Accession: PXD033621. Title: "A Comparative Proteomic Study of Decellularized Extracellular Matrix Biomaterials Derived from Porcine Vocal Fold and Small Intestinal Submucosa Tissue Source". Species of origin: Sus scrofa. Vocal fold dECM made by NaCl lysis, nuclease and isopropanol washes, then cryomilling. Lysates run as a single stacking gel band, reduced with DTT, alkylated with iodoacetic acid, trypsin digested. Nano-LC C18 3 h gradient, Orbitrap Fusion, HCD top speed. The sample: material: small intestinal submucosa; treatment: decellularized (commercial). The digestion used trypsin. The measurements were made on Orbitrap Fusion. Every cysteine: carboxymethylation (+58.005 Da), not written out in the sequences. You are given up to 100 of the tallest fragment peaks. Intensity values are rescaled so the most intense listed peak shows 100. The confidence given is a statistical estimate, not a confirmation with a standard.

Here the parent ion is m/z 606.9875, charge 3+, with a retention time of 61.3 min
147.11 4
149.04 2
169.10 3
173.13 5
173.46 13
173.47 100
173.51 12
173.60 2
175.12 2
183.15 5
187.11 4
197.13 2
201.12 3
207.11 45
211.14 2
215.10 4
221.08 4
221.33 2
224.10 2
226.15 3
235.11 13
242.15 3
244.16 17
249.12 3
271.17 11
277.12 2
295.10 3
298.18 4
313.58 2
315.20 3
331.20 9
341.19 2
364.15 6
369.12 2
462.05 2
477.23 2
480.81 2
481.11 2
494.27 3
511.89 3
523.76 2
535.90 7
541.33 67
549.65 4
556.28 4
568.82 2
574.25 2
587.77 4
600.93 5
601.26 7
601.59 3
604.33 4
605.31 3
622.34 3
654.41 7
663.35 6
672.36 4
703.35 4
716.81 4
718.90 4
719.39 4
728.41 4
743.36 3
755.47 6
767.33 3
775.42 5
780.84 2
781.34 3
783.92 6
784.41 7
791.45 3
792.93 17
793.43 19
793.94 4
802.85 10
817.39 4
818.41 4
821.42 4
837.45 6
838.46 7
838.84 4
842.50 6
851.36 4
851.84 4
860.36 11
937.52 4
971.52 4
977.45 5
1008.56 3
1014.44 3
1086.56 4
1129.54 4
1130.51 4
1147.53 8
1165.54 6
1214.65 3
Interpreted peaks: 147.11 y1, 207.11 a2, 226.15 y2-H2O, 235.11 b2, 244.16 y2, 271.17 y5 2+, 298.18 internal PLS, 331.20 y3, 364.15 b3, 477.23 b4, 541.33 y5, 654.41 y6, 663.35 y12-NH3 2+, 719.39 y13-H2O 2+, 728.41 y13 2+, 755.47 y7, 783.92 y14-H2O 2+, 784.41 y14-NH3 2+, 792.93 y14 2+, 793.43 y14 2+ 13C, 842.50 y8, 977.45 b8, 1086.56 y10, 1147.53 b10-H2O, 1165.54 b10, 1214.65 y11
Candidate sequences:
* SFELQKDESTIPLSPK (0.99)
Molecular formula: C81H131N19O28; Calculated mass: 1817.9411 Da; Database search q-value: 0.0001